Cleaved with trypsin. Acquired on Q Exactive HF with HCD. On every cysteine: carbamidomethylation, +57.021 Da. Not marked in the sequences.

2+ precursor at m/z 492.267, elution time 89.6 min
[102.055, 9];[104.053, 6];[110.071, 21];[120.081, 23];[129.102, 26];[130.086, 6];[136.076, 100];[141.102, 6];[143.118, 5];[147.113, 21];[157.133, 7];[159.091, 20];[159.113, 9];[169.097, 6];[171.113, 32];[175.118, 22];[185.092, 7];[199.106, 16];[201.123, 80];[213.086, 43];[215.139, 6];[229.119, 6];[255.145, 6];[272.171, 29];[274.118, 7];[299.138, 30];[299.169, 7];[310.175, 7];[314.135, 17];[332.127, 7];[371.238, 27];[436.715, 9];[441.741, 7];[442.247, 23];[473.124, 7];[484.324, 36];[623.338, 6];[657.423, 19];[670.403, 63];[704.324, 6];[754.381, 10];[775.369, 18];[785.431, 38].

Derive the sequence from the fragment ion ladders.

Precursor m/z 492.267, charge 2+, neutral mass 982.519 Da.

Beginning at water plus a proton (19.018), read the y ions from the C-terminus:
y1 175.118: +156.100 = R
y2 272.171: +97.053 = P
y3 371.238: +99.067 = V
y4 484.324: +113.086 = L/I
y5 670.403: +186.079 = W
y6 785.431: +115.028 = D
Final y -> MH+: 198.10 = a gap, perhaps P + T

The b ladder begins at 1.007 (a proton) and is read from the N-terminus:
b2 199.106: +198.099 = a gap, perhaps P + T
b3 314.135: +115.029 = D

So far the sequence reads <198.099>DWLVPR, with masses in place of the unread parts. Any L could be I.

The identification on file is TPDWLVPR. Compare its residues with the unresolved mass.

198.099 = TP (calculated 198.100)
Its calculated mass is 982.524 Da, and the precursor gives 982.519.

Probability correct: 99%
Marked peaks: 175.118 (y1); 272.171 (y2); 371.238 (y3); 484.324 (y4); 670.403 (y5); 785.431 (y6); 441.741 (y7 2+); 199.106 (b2); 314.135 (b3); 255.145 (y2-NH3); 171.113 (a2); 159.091 (imm. W)